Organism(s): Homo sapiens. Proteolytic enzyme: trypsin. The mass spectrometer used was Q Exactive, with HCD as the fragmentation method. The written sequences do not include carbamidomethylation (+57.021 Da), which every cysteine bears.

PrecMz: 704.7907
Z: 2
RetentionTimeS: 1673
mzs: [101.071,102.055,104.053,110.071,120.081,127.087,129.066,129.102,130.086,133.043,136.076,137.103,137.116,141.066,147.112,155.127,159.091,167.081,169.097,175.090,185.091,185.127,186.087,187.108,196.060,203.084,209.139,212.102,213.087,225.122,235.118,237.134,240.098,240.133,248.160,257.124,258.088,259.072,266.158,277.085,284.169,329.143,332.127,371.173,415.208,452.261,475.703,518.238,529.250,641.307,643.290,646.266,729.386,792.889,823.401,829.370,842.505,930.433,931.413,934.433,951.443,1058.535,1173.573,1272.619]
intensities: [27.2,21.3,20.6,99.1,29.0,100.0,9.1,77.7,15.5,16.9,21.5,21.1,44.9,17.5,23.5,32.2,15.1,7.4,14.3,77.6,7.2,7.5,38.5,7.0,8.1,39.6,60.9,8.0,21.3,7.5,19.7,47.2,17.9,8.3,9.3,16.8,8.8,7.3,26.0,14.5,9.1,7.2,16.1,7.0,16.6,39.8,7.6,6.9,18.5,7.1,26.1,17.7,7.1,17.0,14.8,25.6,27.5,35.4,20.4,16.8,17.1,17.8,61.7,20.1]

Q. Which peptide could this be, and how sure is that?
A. {"AMEM[+15.9949]TWNNMEK[+8.0142]": 0.99}

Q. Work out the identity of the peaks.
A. imm E = 102.055 | imm M = 104.053 | y1-H2O = 137.116 | y1 = 155.127 | imm W = 159.091 | a2 = 175.090 | b2 = 203.084 | y2-H2O = 266.158 | y2 = 284.169 | b3 = 332.127 | y3 = 415.208 | y4 = 529.250 | y5 = 643.290 | y6 = 829.370

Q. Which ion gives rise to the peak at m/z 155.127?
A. The ion at m/z 155.127 is y1, corresponding to the last residue (K), charge 1+.

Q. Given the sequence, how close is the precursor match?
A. Theory gives m/z 704.7929; the error is then -3.1 ppm.